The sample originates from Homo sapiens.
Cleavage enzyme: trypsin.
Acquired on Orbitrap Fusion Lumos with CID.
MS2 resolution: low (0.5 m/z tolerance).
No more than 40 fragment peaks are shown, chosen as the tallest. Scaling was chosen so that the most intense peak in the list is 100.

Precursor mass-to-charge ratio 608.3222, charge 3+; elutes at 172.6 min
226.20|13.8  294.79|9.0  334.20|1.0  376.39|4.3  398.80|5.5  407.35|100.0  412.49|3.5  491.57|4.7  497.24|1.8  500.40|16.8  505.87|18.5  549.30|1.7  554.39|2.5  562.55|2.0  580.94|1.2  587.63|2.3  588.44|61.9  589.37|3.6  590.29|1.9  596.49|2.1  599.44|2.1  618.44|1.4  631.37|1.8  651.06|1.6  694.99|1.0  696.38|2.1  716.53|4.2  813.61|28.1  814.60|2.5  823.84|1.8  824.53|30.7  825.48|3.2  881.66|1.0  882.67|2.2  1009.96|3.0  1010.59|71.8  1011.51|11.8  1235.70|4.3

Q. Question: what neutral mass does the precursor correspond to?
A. Using (m/z − 1.00728) × 3, the mass is 1821.945 Da.

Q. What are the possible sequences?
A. [TMT6plex]-GFDFQWPQPDK[TMT6plex] (confidence 99%)

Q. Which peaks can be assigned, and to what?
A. 294.79 is y3++, 376.39 is y1, 407.35 is y5++, 500.40 is y6++, 505.87 is b6++, 554.39 is b7++, 588.44 is y3, 589.37 is y3 isotope, 696.38 is b4, 716.53 is y4, 813.61 is y5, 814.60 is y5 isotope, 824.53 is b5, 825.48 is b5 isotope, 1010.59 is b6, 1011.51 is b6 isotope, 1235.70 is b8

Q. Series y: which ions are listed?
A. y1, y3, y4, y5 and y6.

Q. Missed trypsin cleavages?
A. It has none.